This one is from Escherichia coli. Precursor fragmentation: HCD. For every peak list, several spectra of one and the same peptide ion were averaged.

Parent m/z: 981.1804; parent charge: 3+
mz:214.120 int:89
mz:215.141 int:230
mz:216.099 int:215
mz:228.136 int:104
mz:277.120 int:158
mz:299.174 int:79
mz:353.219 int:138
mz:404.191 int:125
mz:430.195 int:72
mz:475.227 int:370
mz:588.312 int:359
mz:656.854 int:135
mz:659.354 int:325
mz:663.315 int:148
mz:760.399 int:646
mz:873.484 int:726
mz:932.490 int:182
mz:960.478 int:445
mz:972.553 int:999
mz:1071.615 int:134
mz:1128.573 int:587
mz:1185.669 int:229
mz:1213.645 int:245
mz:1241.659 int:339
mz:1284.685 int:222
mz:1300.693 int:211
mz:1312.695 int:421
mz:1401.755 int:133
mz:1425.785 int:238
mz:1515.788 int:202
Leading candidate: FETERPSLPAIALN[+0.9840]TDNVVLTAIANDR [98%]
Formula: C128H209N35O44; Monoisotopic mass: 2940.5193 Da; Matched intensity: 91%; Protein's organism: Escherichia coli; Residues whose order the peaks leave open: F1-E2, T3-R5, P6-L8, P9-A10, N25-R27
Peaks accounted for: 404.19 = y3 | 475.23 = y4 | 588.31 = y5 | 659.35 = y6 | 760.40 = y7 | 873.48 = y8 | 972.55 = y9 | 1071.62 = y10 | 1185.67 = y11 | 1300.69 = y12 | 1401.76 = y13 | 277.12 = b2 | 663.32 = b5 | 960.48 = b8 | 1128.57 = b10 | 1241.66 = b11 | 1312.70 = b12 | 656.85 = b12 2+ | 1425.79 = b13 | 932.49 = a8 | 1284.69 = a12 | 214.12 = int(NV) | 215.14 = int(LT) | 299.17 = int(IAN) | 353.22 = int(PAIA) | 430.20 = int(TDNV)